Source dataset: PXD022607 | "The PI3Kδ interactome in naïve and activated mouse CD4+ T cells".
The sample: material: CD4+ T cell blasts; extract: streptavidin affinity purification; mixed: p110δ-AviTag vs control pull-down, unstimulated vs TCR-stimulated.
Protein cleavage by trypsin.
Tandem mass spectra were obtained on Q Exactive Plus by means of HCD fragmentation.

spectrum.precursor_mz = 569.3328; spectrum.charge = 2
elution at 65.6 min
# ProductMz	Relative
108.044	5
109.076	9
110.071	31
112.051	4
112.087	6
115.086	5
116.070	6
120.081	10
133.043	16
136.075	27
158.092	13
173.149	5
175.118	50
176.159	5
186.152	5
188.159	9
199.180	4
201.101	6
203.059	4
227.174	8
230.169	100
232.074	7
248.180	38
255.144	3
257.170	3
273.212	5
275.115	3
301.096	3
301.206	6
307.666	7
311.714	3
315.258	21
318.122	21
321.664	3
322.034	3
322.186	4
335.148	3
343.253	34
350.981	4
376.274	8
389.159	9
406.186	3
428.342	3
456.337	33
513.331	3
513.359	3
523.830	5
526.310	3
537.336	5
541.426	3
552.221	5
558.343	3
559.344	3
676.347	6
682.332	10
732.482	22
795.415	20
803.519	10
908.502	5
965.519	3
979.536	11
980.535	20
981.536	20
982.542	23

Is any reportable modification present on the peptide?
Yes, it has a TMT 6/10/11-plex tag on the N-terminus and carbamidomethylation on C6.

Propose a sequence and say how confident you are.
(+229.16)-ILLYAC(+57.02)R, probability 0.95

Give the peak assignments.
- R-NH3 immonium, 112.087
- C(cam) immonium, 133.043
- Y immonium, 136.075
- y1-NH3, 158.092
- y1, 175.118
- cleaved tag, 230.169
- a1, 315.258
- y2-NH3, 318.122
- y2, 335.148
- b1, 343.253
- y3-NH3, 389.159
- y3, 406.186
- a2, 428.342
- b2, 456.337
- a3, 541.426
- y4-NH3, 552.221
- y5, 682.332
- b4, 732.482
- y6, 795.415
- b5, 803.519

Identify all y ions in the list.
y1, y2, y3, y5 and y6.

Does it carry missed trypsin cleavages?
Zero missed sites.

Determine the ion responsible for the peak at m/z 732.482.
m/z 732.482, ion b4, the first 4 residues (ILLY), charge 1+.

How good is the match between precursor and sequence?
The error is -6.0 ppm relative to the theoretical m/z of 569.3362.